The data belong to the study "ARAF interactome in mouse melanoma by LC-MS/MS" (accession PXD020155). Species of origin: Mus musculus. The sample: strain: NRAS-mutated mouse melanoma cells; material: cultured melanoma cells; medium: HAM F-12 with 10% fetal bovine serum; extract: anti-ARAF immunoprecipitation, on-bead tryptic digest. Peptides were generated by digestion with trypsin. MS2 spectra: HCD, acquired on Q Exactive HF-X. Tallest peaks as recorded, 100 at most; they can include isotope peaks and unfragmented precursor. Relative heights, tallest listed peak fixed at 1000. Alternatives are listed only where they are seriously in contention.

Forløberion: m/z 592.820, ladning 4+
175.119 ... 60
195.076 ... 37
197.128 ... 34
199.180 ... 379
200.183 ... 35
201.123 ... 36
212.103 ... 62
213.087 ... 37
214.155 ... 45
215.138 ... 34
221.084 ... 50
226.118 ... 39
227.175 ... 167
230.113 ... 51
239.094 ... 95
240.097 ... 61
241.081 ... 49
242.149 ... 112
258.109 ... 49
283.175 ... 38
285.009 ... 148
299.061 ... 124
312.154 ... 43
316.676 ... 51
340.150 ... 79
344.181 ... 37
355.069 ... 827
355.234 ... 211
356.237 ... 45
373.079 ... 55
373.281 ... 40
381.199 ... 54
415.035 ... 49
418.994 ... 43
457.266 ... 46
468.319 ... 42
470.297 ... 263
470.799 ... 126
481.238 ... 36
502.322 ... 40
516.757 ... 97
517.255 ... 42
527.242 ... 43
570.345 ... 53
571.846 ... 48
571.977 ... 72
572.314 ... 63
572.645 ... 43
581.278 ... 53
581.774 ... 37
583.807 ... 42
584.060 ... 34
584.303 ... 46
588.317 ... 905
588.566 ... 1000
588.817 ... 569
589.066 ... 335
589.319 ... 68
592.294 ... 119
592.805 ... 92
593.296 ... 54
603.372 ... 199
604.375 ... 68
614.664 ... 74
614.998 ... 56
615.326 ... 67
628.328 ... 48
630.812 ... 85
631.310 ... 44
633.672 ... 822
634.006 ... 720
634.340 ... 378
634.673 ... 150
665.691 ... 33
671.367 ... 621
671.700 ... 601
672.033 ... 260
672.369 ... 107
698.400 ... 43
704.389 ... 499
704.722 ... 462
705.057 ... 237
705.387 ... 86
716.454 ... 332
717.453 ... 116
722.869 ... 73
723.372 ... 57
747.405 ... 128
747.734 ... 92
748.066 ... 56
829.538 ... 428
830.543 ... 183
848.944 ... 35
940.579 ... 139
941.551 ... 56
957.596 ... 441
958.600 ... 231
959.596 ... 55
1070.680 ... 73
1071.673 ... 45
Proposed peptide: QEVLGQLRALVEAAEEATRER 99%
Formula: C99H170N32O35; Share of listed intensity explained: 52%; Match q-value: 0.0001; Protein: E3 ubiquitin-protein ligase TRIM56 (Trim56, Q80VI1); Residues: 271-291; Taxon: Mus musculus
Marked peaks: 175.119 [y1]; 214.155 [internal-QL-28]; 230.113 [a2]; 241.081 [b2-17]; 242.149 [internal-QL]; 258.109 [b2]; 316.676 [y5(2+)]; 340.150 [b3-17]; 381.199 [y6(2+)]; 481.238 [y8(2+)]; 516.757 [y9(2+)]; 517.255 [y9(2+) 13C]; 571.977 [y15(3+)]; 572.314 [y15(3+) 13C]; 572.645 [y15(3+) 13C2]; 581.278 [y10(2+)]; 588.317 [precursor-18(4+)]; 588.566 [precursor-17(4+)]; 588.817 [precursor-17(4+) 13C]; 589.066 [precursor-17(4+) 13C2]; 589.319 [precursor-17(4+) 13C3]; 614.664 [y16(3+)]; 614.998 [y16(3+) 13C]; 630.812 [y11(2+)]; 631.310 [y11(2+) 13C]; 633.672 [y17(3+)]; 634.006 [y17(3+) 13C]; 634.340 [y17(3+) 13C2]; 634.673 [y17(3+) 13C3]; 671.367 [y18(3+)]; 671.700 [y18(3+) 13C]; 672.033 [y18(3+) 13C2]; 672.369 [y18(3+) 13C3]; 722.869 [y13(2+)]; 723.372 [y13(2+) 13C]; 747.405 [y20(3+)]; 747.734 [y20(3+) 13C]; 748.066 [y20(3+) 13C2]; 848.944 [y15-17(2+)]
Likely interfering peptide: ILQIITELIK [z=2] - 227.175 [b2]; 355.234 [b3]; 373.281 [y3]; 468.319 [b4]; 502.322 [y4]; 603.372 [y5]; 716.454 [y6]; 829.538 [y7]; 957.596 [y8]; 1070.680 [y9]